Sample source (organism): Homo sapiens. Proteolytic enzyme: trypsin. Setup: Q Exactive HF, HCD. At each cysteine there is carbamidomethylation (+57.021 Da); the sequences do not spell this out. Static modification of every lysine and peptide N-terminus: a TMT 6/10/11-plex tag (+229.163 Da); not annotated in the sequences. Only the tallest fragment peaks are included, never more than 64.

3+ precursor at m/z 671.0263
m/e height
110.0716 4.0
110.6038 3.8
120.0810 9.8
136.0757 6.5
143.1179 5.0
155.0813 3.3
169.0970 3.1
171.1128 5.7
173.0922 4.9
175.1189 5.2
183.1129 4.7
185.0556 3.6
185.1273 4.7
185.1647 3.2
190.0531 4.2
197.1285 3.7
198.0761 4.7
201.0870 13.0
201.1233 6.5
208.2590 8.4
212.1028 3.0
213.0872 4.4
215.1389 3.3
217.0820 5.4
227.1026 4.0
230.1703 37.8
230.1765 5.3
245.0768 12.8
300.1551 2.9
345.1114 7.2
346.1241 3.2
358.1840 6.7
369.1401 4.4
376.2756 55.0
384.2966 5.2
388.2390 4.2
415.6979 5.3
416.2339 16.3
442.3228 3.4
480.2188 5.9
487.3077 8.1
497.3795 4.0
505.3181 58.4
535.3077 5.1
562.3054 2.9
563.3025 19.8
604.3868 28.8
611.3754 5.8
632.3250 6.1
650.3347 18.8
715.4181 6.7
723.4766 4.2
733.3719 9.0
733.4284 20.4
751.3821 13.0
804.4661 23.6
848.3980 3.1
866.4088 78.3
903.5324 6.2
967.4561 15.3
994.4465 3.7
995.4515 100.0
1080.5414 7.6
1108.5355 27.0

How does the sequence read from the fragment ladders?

The neutral mass is 2010.057 Da for the 3+ precursor at m/z 671.0263.

For the y series, read from the C-terminus and start from water plus a proton (19.018):
y1 376.2756: +357.2578 = K(+229.16)
y2 505.3181: +129.0425 = E
y3 604.3868: +99.0687 = V
y4 733.4284: +129.0416 = E
y5 804.4661: +71.0377 = A
y6 903.5324: +99.0663 = V
Subtracting the last y ion from MH+: 1107.53 = a stretch of undetermined residues

b-ion series, N-terminus onward, starting at 1.007 (a proton):
b? 416.2339: +415.2266 = a gap, perhaps W, or A + D, or E + G, after taking off the terminal +229.16
b? 563.3025: +147.0686 = F
b? 650.3347: +87.0322 = S
b? 751.3821: +101.0474 = T
b? 866.4088: +115.0267 = D
b? 995.4515: +129.0427 = E
b? 1108.5355: +113.0840 = L/I

These steps get as far as {415.2266}FSTDELVAEVEK, leaving the gaps open. Read L as L or I.

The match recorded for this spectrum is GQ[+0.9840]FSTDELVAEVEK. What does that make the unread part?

- [+229.1629]-GQ[+0.9840]: calculated 415.227, observed 415.2266
Its calculated mass is 2010.056 Da, and the precursor gives 2010.057.

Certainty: 98%
Peak annotations:
ion	m/z
F immonium	120.0810
int. VA-CO	143.1179
int. VA	171.1128
int. AE-CO	173.0922
int. AE	201.0870
int. TD	217.0820
whole tag	230.1703
int. DE	245.0768
int. VAE	300.1551
int. TDE	346.1241
y1	376.2756
a2	388.2390
b2	416.2339
y2-H2O	487.3077
y2	505.3181
a3	535.3077
b3	563.3025
y3	604.3868
b4-H2O	632.3250
b4	650.3347
y4-H2O	715.4181
b5-H2O	733.3719
y4	733.4284
b5	751.3821
y5	804.4661
b6-H2O	848.3980
b6	866.4088
y6	903.5324
a7	967.4561
b7	995.4515
a8	1080.5414
b8	1108.5355